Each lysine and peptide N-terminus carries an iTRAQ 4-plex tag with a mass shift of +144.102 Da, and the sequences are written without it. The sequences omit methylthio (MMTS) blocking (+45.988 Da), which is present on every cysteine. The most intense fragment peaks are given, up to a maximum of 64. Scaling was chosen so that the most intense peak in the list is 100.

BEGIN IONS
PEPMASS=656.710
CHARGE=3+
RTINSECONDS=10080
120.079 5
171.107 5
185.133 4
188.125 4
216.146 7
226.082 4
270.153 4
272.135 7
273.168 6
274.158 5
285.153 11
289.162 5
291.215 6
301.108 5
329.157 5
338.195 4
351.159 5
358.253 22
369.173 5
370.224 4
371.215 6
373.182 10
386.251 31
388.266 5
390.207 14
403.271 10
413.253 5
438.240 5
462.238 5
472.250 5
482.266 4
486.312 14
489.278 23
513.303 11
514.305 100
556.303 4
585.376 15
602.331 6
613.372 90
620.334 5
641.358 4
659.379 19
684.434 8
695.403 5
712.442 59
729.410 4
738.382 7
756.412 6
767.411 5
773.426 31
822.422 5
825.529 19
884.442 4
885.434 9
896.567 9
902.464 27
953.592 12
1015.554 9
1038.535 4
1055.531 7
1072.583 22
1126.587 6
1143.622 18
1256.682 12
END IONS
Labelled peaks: 289.162: y3 | 390.207: y4 | 489.278: y5 | 659.379: y7 | 773.426: y8 | 902.464: y9 | 1015.554: y10 | 1072.583: y11 | 1143.622: y12 | 1256.682: y13 | 216.146: b1 | 273.168: b2 | 386.251: b3 | 514.305: b4 | 613.372: b5 | 712.442: b6 | 825.529: b7 | 896.567: b8 | 953.592: b9 | 272.135: y3-NH3 | 373.182: y4-NH3 | 472.250: y5-NH3 | 756.412: y8-NH3 | 884.442: y9-H2O | 885.434: y9-NH3 | 1055.531: y11-NH3 | 1126.587: y12-NH3 | 620.334: y13-NH3^2+ | 358.253: a3 | 486.312: a4 | 285.153: int NGL
Candidate peptides:
  AGLQVVLAGLENGLVTGGR (confidence 99%)
Modified residues: only the fixed ones
Theoretical neutral mass: 1967.1286 Da
Bond coverage: 15 of 18
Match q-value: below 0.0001
Protein: DJ-1 family protein (DN052_05655, A0A2W1KKR2)
Organism: Acidithiobacillus ferrooxidans
Measured neutral mass: 1967.108 Da
Order taken from the database: G13-L14, G17-R19

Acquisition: This sample is of Acidithiobacillus ferrooxidans ATCC 53993 origin. Peptides were produced with trypsin as the protease. Spectra from TripleTOF 5600.